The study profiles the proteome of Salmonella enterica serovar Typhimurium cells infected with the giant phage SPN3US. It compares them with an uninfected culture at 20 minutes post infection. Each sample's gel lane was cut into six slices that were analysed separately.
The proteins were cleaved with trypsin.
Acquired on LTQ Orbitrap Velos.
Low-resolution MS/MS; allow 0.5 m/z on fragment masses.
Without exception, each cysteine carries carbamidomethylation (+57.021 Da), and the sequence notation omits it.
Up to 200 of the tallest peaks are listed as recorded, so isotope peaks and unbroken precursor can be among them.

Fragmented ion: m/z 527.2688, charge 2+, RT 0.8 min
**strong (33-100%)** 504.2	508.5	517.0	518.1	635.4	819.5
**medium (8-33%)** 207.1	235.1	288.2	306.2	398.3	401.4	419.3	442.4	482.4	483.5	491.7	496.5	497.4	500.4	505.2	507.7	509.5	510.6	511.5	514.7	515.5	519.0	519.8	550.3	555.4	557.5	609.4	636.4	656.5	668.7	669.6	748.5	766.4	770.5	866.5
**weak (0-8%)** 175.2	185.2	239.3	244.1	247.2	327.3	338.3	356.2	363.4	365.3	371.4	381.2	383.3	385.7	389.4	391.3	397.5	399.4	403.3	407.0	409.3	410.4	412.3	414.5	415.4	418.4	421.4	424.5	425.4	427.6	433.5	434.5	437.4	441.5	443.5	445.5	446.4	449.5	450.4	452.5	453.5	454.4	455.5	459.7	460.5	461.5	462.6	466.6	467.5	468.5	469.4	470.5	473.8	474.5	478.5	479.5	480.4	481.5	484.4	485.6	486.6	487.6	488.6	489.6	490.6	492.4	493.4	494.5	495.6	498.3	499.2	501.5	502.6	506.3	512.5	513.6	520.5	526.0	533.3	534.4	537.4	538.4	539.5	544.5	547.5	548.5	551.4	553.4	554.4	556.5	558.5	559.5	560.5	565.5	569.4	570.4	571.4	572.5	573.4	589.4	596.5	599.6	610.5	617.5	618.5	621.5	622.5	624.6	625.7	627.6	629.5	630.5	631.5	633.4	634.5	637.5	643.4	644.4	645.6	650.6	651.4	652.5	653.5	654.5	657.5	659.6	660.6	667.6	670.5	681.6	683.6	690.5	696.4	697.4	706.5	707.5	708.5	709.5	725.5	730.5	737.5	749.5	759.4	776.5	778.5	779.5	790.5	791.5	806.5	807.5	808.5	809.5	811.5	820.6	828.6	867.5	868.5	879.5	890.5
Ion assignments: y1 +R (175.2), y2 +I (288.2), y3 +D (403.3), y4 +T (504.2), y5 +M (635.4), y6 +L (748.5), y7 +A (819.5), b2 +AY (235.1), b3 +A (306.2), b4 +L (419.3), b5 +M (550.3), b7 +TD (766.4), b8 +I (879.5), a2 (207.1), y4 13C (505.2), b5 13C (551.4), y5 13C (636.4), y6 13C (749.5), y7 13C (820.6)
Leading candidate: AYALMTDIR
Chance of being right: 0.99
Chemical formula: C46H76N12O14S | Bond coverage: 7 of 8 | Measured neutral mass: 1052.523 Da